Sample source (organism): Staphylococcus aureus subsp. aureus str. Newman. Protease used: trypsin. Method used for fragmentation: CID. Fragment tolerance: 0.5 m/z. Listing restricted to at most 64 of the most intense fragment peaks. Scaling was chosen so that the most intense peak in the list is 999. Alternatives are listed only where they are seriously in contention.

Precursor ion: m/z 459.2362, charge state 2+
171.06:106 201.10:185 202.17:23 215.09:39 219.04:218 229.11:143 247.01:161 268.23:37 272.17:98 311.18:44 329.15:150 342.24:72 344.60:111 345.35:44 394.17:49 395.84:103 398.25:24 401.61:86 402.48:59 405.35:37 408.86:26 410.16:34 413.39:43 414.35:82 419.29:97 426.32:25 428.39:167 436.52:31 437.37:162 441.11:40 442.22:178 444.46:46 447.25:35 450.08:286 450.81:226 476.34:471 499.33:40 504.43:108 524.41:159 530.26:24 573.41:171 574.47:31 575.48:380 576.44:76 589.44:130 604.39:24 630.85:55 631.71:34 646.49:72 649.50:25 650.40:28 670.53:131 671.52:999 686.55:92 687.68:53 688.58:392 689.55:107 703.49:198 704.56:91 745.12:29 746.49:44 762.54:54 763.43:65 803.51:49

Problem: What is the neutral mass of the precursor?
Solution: Neutral mass = 2 × (m/z − 1.00728) = 916.458 Da.

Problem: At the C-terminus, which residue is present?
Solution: Lysine, K.

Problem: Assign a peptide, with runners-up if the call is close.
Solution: DMFNAAIK[Label:13C(6)15N(2)] - 99%

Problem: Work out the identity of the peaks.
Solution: y2 = 268.23; y5 = 524.41; y6 = 671.52; b2 = 247.01; b3 = 394.17; b6 = 650.40; b7 = 763.43; b2-H2O = 229.11; b7-NH3 = 746.49; a2 = 219.04

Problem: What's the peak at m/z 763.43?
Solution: m/z 763.43 is labelled b7, which refers to the first 7 residues (DMFNAAI), charge 1+.

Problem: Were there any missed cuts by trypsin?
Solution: None were missed.

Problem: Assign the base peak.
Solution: m/z 671.52 is labelled y6, which refers to the last 6 residues (FNAAIK), charge 1+.